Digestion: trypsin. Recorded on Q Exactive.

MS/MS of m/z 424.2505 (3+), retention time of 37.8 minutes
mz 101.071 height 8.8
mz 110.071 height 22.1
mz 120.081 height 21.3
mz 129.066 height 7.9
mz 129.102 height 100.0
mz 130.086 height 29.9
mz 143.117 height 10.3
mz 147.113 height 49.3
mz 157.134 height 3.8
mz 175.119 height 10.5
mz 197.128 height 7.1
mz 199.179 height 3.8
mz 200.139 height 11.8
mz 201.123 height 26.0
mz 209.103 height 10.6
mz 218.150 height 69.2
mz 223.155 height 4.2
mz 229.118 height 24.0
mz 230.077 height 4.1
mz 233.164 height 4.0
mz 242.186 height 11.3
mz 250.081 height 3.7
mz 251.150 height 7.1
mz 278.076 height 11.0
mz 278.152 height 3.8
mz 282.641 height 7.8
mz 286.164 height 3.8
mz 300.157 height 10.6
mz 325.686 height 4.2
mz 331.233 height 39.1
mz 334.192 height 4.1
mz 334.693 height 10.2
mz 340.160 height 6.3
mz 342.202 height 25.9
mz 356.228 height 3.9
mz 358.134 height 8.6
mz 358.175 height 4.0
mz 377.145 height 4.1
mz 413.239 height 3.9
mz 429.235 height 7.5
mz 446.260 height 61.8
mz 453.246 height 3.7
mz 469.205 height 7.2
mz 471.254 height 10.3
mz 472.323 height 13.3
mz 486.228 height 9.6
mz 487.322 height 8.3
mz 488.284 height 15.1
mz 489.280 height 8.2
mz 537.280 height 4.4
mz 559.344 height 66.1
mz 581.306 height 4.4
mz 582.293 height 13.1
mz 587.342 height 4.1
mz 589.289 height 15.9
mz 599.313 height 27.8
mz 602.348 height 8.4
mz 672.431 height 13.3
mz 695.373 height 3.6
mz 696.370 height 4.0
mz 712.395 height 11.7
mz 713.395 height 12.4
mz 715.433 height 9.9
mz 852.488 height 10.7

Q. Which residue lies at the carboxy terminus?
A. Lysine, K.

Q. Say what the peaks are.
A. y1-H2O 129.102, y2 218.150, y5 559.344, y4 446.260, y1 147.113, y3 331.233, y1-NH3 130.086, b6 599.313, y2-NH3 201.123, LLD internal 342.202, LD internal 229.118, y6 672.431, b6-NH3 582.293, y2-H2O 200.139, b7 712.395, b2 242.186, b6^2+ 300.157, b5 471.254, imm Q 101.071, GGDQ internal 358.134, y4-NH3 429.235, b6-H2O 581.306, GGD internal 230.077, LDIA internal 413.239, b4 356.228, b5-H2O 453.246, b7-NH3 695.373

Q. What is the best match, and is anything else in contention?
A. LKGGDQLLDIAK
Match confidence: 99%
Other possibilities: nothing close